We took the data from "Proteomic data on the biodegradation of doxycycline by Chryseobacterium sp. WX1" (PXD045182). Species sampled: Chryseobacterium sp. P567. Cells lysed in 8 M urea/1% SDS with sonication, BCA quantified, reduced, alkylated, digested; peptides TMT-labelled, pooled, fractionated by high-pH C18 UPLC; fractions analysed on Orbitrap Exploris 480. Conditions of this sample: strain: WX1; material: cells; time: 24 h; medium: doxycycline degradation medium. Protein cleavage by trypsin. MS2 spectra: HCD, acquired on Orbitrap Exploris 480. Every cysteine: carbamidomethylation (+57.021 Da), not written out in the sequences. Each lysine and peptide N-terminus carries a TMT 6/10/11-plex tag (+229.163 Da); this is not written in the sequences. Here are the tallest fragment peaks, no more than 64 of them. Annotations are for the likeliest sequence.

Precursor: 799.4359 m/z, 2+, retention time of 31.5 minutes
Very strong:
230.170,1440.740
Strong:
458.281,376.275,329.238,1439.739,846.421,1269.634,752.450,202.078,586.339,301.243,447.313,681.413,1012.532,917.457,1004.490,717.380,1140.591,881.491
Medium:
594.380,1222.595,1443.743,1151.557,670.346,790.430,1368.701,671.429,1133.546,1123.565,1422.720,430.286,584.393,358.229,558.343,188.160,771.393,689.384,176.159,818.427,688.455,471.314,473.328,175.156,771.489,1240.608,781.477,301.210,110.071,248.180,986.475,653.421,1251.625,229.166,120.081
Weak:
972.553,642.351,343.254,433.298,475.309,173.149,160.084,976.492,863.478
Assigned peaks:
y1: 376.275
y2: 447.313
y3: 594.380
y4: 681.413
y5: 752.450
y6: 881.491
y7: 1012.532
y8: 1140.591
y9: 1269.634
b1: 329.238
b2: 458.281
b3: 586.339
b4: 717.380
b5: 846.421
b6: 917.457
b7: 1004.490
b8: 1151.557
b9: 1222.595
y6-H2O: 863.478
y8-NH3: 1123.565
y9-H2O: 1251.625
b7-H2O: 986.475
b8-H2O: 1133.546
a1: 301.243
a2: 430.286
a3: 558.343
a4: 689.384
a5: 818.427
a7: 976.492
prec-H2O++: 790.430
Imm-F: 120.081
tag ion: 230.170
Suggested sequence: VEQMEASFAK
How sure: 0.99
Calculated monoisotopic mass: 1596.8587 Da; Precursor mass error: -0.9 ppm; Explained intensity: 66%; Bonds covered: 9 of 9; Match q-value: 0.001; Source protein: Probable ATP-binding protein YbiT (EU348_05600, A0A411DJZ8); Residues the ladder does not order: none